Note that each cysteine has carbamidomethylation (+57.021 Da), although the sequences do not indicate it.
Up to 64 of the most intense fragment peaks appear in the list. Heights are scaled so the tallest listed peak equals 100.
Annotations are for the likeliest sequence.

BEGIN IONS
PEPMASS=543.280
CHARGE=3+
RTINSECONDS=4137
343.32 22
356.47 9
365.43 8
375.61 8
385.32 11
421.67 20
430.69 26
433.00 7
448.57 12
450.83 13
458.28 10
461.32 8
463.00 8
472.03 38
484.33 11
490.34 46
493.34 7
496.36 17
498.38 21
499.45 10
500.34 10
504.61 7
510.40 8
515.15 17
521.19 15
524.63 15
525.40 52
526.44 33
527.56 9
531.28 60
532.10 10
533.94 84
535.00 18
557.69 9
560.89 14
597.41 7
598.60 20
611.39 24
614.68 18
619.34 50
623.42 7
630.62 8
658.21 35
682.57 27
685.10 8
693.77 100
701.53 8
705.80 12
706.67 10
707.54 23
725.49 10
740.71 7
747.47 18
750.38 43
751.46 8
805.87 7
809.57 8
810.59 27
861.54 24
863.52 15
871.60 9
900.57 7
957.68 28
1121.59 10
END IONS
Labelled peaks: y(3) +GTR[Label:13C(6)15N(4)] = 343.32; y(4) +F = 490.34; y(5) +E = 619.34; y(6) +M = 750.38; y(7) +L = 863.52; y(9)++ +DK[Label:13C(6)15N(2)] = 557.69; y(11)++ +SN = 658.21; y(12)++ +A = 693.77; y(12)+++ = 463.00; y(12)-H2O++ = 685.10; b(6)-H2O = 611.39; b(7)-H2O = 747.47; b(10)-H2O++ = 560.89; b(5)-H2O or b(9)-H2O++ = 496.36; y(6) isotope = 751.46
Peptide call: QIASNDK[Label:13C(6)15N(2)]LMEFGTR[Label:13C(6)15N(4)], 0.99
Elemental formula: C56[13C]12H112N14[15N]6O23S | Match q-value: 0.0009 | Species: Staphylococcus aureus | Measured neutral mass: 1626.818 Da

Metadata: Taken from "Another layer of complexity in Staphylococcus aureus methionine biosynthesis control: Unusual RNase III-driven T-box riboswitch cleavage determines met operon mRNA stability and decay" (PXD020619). Origin (species): Staphylococcus aureus subsp. aureus str. Newman. The sample was digested using trypsin. The technique used to fragment the peptides was CID. The fragment scans are low resolution (about ±0.5 m/z).